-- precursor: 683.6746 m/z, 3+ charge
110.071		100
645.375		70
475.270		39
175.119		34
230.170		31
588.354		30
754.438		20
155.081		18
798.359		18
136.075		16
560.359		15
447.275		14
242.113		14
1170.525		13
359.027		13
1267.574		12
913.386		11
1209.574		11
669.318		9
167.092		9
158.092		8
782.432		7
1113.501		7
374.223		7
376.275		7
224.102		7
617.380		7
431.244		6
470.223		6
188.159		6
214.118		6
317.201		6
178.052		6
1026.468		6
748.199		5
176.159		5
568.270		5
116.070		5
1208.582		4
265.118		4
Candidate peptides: {"(tmt)-SGTLGHPGSLDETTYER": "99%"}
Modified residues: a TMT 6/10/11-plex tag on the N-terminus | Formula: C84[13C]4H138N23[15N]O32 | Precursor error: +0.3 ppm | Bond coverage: 14 of 16 | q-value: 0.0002
Assigned peaks: 110.071 [imm. H] | 645.375 [b5+] | 475.270 [b3+] | 175.119 [y1+] | 230.170 [intact tag] | 588.354 [b4+] | 754.438 [a6+] | 155.081 [int(PG)] | 798.359 [y6+] | 136.075 [imm. Y] | 560.359 [a4+] | 447.275 [a3+] | 242.113 [int(PGS)] | 1170.525 [y10+] | 1267.574 [y11+] | 913.386 [y7+] | 669.318 [y5+] | 158.092 [y1-NH3+] | 782.432 [b6+] | 1113.501 [y9+] | 374.223 [b2+] | 224.102 [int(PGS-H2O)] | 617.380 [a5+] | 431.244 [b7-H2O++] | 470.223 [int(PGSLD)] | 317.201 [b1+] | 1026.468 [y8+] | 568.270 [y4+] | 265.118 [int(TY)]

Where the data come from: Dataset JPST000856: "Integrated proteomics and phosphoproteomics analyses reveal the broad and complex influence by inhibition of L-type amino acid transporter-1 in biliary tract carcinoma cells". Organism: Homo sapiens. Sample conditions: strain: KKU-100; material: biliary tract cancer cells; extract: whole proteome. Digest: trypsin. The instrument used was Q Exactive.